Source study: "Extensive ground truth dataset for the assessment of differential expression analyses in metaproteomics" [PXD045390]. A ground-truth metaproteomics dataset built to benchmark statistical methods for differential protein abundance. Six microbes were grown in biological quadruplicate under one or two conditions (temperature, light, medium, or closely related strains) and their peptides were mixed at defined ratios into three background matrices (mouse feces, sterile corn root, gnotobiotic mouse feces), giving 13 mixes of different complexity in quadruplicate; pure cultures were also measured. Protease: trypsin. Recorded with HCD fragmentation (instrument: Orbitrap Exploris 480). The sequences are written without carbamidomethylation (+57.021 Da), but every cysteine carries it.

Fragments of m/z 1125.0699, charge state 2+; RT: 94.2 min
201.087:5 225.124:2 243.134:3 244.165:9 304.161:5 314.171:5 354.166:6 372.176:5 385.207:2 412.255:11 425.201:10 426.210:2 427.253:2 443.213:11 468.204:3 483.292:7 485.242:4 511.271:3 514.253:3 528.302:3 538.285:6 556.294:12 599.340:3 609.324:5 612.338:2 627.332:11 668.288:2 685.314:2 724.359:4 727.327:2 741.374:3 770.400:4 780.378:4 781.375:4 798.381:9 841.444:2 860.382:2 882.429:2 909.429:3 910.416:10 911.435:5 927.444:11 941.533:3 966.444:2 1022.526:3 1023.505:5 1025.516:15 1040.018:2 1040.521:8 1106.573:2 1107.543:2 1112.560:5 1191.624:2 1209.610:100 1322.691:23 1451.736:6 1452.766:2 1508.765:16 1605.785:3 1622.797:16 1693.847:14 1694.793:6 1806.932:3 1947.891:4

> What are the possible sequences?
ELEALANGELPSPSASAEAPAPK, confident

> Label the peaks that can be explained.
244.165 y2, 412.255 y4, 483.292 y5, 612.338 y6, 770.400 y8, 841.444 y9, 1025.516 y11, 1112.560 y12, 1209.610 y13, 1322.691 y14, 1451.736 y15, 1508.765 y16, 1622.797 y17, 1693.847 y18, 1806.932 y19, 243.134 b2, 372.176 b3, 443.213 b4, 556.294 b5, 627.332 b6, 741.374 b7, 927.444 b9, 1040.521 b10, 911.435 y10-17, 1605.785 y17-17, 225.124 b2-18, 354.166 b3-18, 425.201 b4-18, 538.285 b5-18, 609.324 b6-18, 724.359 b7-17, 780.378 b8-18, 781.375 b8-17, 909.429 b9-18, 910.416 b9-17, 1022.526 b10-18, 1023.505 b10-17, 528.302 a5, 599.340 a6, 201.087 internal EA, 314.171 internal LEA, 385.207 internal EALA, 427.253 internal LEAL

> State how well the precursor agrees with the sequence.
Expected m/z 1125.0684; deviation +1.3 ppm.

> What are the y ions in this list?
y2, y4, y5, y6, y8, y9, y11, y12, y13, y14, y15, y16, y17, y18 and y19.

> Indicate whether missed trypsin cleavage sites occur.
No missed sites.

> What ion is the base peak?
At m/z 1209.610: y13, corresponding to the last 13 residues (PSPSASAEAPAPK), charge 1+.